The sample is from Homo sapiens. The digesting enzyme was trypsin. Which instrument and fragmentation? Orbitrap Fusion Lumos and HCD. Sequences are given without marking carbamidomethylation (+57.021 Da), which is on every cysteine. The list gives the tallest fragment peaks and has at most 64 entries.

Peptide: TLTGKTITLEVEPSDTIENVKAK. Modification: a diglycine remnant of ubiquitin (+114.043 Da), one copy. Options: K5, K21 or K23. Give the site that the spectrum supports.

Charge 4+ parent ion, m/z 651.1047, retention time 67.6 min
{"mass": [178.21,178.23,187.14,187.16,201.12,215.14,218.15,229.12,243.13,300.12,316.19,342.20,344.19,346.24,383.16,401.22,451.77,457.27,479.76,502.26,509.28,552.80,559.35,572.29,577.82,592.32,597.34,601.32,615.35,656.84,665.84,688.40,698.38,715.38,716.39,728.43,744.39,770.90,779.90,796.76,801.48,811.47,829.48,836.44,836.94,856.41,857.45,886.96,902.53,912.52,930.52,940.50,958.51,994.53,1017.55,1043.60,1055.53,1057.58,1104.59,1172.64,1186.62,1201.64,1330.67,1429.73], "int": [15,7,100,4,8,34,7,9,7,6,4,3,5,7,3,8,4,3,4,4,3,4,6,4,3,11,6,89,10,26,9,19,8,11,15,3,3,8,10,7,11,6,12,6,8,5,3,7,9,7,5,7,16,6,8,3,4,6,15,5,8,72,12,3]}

With the modification on K5 there is a fit to y11^2+ at 601.32, y6 at 688.40 and y11 at 1201.64; with it on K21 there is not. Putting the modification on K5 matches y11^2+ at 601.32, y6 at 688.40 and y11 at 1201.64; putting it on K23 does not. Modification site K5, peptide TLTGK[GG]TITLEVEPSDTIENVKAK.

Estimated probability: 99%
Peak assignments: {"y2": 218.15, "y3": 346.24, "y5": 559.35, "y6": 688.40, "y7": 801.48, "y8": 902.53, "y8^2+": 451.77, "y9": 1017.55, "y9^2+": 509.28, "y10": 1104.59, "y10^2+": 552.80, "y11": 1201.64, "y11^2+": 601.32, "y11^3+": 401.22, "y12": 1330.67, "y12^2+": 665.84, "y13": 1429.73, "y13^2+": 715.38, "y14^2+": 779.90, "y15^2+": 836.44, "y16^2+": 886.96, "b2": 215.14, "b3": 316.19, "b5": 615.35, "b6": 716.39, "b7": 829.48, "b8": 930.52, "b9": 1043.60, "b10": 1172.64, "y2-17": 201.12, "y11-18^2+": 592.32, "y12-18^2+": 656.84, "y14-18^2+": 770.90, "b5-18": 597.34, "b6-18": 698.38, "b7-18": 811.47, "b8-18": 912.52, "b10-18^2+": 577.82, "a2": 187.14, "int. EV": 229.12, "int. LE": 243.13, "int. PSD": 300.12, "int. LEV": 342.20, "int. TGK[GG]T": 502.26, "y15^2+ M+1": 836.94}